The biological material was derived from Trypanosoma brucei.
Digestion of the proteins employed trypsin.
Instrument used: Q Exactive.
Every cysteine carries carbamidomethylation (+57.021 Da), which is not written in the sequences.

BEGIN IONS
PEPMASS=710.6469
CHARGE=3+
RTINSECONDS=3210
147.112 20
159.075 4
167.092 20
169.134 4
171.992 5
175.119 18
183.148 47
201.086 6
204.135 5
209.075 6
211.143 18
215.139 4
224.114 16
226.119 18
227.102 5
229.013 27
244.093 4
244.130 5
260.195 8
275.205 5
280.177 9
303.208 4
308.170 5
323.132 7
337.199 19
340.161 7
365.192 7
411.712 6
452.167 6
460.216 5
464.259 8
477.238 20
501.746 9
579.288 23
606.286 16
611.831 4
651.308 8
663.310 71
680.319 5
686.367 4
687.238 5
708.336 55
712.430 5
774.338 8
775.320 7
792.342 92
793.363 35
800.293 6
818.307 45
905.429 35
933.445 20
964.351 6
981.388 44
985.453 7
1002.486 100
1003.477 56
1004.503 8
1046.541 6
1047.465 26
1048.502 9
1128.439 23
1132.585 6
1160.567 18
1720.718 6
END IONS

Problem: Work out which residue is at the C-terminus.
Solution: It is arginine (R).

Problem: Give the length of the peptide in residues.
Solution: The peptide has 18 residues.

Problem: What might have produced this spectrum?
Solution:
1. KDDNSEEYFPIEGENSTR - near certain

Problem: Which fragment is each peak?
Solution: 175.119 [y1], 477.238 [y4], 606.286 [y5], 663.310 [y6], 792.342 [y7], 905.429 [y8], 1002.486 [y9], 501.746 [y9++], 244.130 [b2], 818.307 [b7], 981.388 [b8], 1128.439 [b9], 460.216 [y4-NH3], 774.338 [y7-H2O], 775.320 [y7-NH3], 985.453 [y9-NH3], 226.119 [b2-H2O], 227.102 [b2-NH3], 800.293 [b7-H2O], 964.351 [b8-NH3], 183.148 [internal PI-CO], 211.143 [internal PI], 244.093 [internal EN]

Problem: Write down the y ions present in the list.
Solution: y1, y4, y5, y6, y7, y8 and y9.

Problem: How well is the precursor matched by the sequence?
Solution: The calculated m/z is 710.6468, so the error is +0.2 ppm.

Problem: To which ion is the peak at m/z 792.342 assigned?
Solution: m/z 792.342 represents y7, namely the last 7 residues (EGENSTR), charge 1+.